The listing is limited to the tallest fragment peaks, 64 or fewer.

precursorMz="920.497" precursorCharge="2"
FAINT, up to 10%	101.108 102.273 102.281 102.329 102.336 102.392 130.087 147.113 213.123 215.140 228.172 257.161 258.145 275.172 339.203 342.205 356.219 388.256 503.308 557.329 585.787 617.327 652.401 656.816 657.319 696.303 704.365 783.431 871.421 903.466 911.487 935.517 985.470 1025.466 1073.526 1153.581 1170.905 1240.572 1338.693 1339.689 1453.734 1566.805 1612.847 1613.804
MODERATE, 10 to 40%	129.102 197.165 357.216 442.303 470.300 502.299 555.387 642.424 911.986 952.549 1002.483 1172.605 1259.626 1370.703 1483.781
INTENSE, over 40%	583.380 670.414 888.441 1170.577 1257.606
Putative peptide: KVEILSPANPSSDNLQK
Chance of being right: 99%
Modified residues: none
Elemental formula: C79H134N22O28
Calculated mass: 1838.9738 Da
Explained intensity: 83%
Bond coverage: 14 of 16
Protein match: ATPase AAA-2 domain protein (Celly_2413, F0RHG4)
Taxon: Cellulophaga lytica
Marked peaks: y11 = 1170.577, y12 = 1257.606, y8 = 888.441, b6 = 670.414, b5 = 583.380, y13 = 1370.703, y1-H2O = 129.102, b4 = 470.300, b9 = 952.549, p-NH3++ = 911.986, y4 = 502.299, a5 = 555.387, y9 = 1002.483, b3 = 357.216, a4 = 442.303, a6 = 642.424, y14 = 1483.781, y6 = 704.365, b6-H2O = 652.401, b13 iso1 = 1339.689, y2-NH3 = 258.145, y2 = 275.172, y10 = 1073.526, p-H2O++ = 911.487, EIL internal = 356.219, y8-NH3 = 871.421, y12-NH3 = 1240.572, y15 = 1612.847, b3-H2O = 339.203, y11++ = 585.787, y1 = 147.113, y5 = 617.327, b13 = 1338.693, VEI internal = 342.205, y9-NH3 = 985.470, b2 = 228.172, y2-H2O = 257.161, y3 = 388.256, y1-NH3 = 130.087, b9-NH3 = 935.517, a1 = 101.108

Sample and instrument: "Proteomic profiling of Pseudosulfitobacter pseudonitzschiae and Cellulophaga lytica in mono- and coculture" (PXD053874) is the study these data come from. Species in the dataset: Cellulophaga lytica and Pseudosulfitobacter pseudonitzschiae. Sample details: material: cells from agar colonies; medium: RMAR agar (1.2% agar). Proteolytic enzyme: trypsin. The peptide ions were fragmented by HCD; the mass spectrometer was Orbitrap Exploris 480.